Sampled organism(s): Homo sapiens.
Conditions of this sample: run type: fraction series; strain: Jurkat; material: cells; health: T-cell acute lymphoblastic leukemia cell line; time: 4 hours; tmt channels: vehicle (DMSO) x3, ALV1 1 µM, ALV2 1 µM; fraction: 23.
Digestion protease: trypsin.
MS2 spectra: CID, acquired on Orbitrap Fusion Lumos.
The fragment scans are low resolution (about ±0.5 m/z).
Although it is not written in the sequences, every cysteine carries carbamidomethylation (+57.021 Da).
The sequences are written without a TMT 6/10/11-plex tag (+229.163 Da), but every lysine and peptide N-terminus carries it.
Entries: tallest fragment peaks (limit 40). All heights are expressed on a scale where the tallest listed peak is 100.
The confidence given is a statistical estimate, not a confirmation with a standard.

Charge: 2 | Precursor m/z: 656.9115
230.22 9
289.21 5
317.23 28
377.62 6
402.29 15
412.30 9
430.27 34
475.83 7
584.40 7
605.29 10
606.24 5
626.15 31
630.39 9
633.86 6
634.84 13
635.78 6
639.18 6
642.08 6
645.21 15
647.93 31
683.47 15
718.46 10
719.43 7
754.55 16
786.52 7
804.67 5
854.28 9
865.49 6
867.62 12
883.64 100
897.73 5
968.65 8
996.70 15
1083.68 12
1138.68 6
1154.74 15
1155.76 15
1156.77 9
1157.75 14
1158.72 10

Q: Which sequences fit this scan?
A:
#1 SLPGVALTLGR	99%

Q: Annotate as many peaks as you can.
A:
m/z 289.21: a1
m/z 317.23: b1
m/z 402.29: a2
m/z 412.30: b2-H2O
m/z 430.27: b2
m/z 584.40: b4
m/z 630.39: y6
m/z 647.93: prec-H2O++
m/z 683.47: b5
m/z 754.55: b6
m/z 786.52: y8
m/z 865.49: y9-H2O
m/z 867.62: b7
m/z 883.64: y9
m/z 968.65: b8
m/z 996.70: y10
m/z 1138.68: b10

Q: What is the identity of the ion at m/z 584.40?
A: m/z 584.40 is assigned as b4, that is, the first 4 residues (SLPG), charge 1+.

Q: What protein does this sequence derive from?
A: Serine/threonine-protein phosphatase 4 regulatory subunit 1 (PPP4R1, Q8TF05), residues 648 to 658.

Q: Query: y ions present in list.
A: y6, y8, y9 and y10.

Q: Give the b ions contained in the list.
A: b1, b2, b4, b5, b6, b7, b8 and b10.